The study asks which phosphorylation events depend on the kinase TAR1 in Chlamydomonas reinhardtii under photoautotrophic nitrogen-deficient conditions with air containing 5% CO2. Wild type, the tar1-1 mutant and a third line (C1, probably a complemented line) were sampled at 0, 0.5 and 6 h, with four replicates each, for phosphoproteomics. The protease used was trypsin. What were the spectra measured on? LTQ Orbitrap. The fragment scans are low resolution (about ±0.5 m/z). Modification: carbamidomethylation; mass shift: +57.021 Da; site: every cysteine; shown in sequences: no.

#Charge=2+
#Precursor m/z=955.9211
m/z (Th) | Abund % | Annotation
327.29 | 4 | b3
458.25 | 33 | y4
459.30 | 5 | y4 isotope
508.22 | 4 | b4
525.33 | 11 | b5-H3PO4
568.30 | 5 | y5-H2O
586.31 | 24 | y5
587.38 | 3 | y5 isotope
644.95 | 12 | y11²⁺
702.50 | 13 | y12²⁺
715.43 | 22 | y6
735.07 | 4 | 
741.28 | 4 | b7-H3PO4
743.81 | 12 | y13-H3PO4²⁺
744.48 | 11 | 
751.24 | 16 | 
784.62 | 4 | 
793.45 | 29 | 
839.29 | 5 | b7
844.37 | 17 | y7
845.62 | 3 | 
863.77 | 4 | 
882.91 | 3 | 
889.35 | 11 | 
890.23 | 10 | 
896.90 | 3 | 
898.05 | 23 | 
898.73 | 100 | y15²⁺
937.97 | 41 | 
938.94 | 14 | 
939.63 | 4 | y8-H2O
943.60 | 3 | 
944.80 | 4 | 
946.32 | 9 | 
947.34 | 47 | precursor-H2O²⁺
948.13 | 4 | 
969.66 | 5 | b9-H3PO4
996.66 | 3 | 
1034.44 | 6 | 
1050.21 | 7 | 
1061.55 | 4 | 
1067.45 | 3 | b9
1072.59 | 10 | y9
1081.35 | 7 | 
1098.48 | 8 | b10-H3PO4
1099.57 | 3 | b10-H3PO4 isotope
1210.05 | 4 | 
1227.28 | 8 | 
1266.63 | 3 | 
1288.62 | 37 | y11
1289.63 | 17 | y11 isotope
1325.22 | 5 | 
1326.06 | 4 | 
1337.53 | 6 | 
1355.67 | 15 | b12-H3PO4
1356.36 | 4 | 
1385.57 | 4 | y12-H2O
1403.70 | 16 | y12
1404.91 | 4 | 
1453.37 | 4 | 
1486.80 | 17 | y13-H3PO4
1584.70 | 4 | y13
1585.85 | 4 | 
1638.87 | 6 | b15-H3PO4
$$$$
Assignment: NLVT(ph)DSEDLEEKPGER 99%
Modifications: phosphorylation on T4
Error: -1.6 ppm
Cleavages seen: 9 of 15
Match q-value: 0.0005
Order taken from the database: L2-V3, S6-E7, D8-L9, P13-R16